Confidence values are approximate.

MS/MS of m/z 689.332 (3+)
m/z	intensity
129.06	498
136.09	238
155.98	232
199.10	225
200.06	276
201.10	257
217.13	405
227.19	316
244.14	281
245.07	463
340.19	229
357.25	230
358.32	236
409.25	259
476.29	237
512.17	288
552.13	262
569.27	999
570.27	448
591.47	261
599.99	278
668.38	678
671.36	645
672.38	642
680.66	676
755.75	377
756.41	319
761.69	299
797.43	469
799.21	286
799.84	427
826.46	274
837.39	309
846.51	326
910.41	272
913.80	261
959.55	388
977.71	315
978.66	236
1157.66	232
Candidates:
  QAPELSLSSQDLEVGGNQGH, highly likely
Modified residues: none | Calculated mass: 2064.9712 Da | Matched intensity: 29% | Cleavages seen: 8 of 19 | Precursor neutral mass: 2064.974 Da | Stretches of unproven order: Q1-A2, P3-S8, S9-D11, G16-G19
Peaks accounted for: 569.27 is y6 | 668.38 is y7 | 797.43 is y8 | 570.27 is y6 isotope | 512.17 is y5 | 200.06 is b2 | 826.46 is b8 | 910.41 is y9 | 409.25 is b4-NH3 | 155.98 is y1

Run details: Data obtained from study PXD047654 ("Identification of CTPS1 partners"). Sample origin: Homo sapiens. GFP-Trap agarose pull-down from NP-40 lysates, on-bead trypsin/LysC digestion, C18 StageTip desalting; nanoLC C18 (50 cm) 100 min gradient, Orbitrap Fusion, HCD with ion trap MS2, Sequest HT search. Proteins were subjected to digestion with trypsin. MS/MS on Orbitrap Fusion, fragmentation by HCD. Fragments were measured at unit resolution, so match them within 0.5 m/z.